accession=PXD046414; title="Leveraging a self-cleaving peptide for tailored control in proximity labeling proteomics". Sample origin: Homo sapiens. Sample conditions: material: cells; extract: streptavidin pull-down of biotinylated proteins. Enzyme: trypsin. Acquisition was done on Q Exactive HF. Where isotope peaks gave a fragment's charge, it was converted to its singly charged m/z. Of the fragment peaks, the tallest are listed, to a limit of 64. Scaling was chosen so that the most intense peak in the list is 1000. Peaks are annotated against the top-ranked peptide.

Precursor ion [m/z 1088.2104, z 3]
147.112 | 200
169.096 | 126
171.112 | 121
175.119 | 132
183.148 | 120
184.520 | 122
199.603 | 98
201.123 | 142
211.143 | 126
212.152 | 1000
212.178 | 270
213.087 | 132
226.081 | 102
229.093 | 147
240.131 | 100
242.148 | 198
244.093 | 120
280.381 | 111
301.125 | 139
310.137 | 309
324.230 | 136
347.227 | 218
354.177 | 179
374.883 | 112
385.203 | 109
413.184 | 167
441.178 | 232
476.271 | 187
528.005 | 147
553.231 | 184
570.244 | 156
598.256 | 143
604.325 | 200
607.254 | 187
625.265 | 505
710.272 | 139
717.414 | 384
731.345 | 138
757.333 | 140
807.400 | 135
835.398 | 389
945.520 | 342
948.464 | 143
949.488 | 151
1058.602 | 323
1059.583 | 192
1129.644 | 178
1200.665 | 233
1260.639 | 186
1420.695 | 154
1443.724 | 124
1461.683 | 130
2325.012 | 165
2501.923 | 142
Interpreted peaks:
- y1, 147.112
- internal-PPD, 310.137
- y3, 347.227
- internal-EAAL, 385.203
- internal-MPSP, 413.184
- internal-PPDM, 441.178
- y4, 476.271
- y5, 604.325
- internal-PPDMPS, 625.265
- y6, 717.414
- y8, 945.520
- y9, 1058.602
- y10, 1129.644
- y11, 1200.665
Sequence: SENNGLEPPDMPSPILQNEAALEVLQESIK (90%)
Mods: none
Precursor error: +0.6 ppm
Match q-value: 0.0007
Protein: TAF5-like RNA polymerase II p300/CBP-associated factor-associated factor 65 kDa subunit 5L (TAF5L, O75529)
Residues: 218-247
Species: Homo sapiens
Measured neutral mass: 3261.609 Da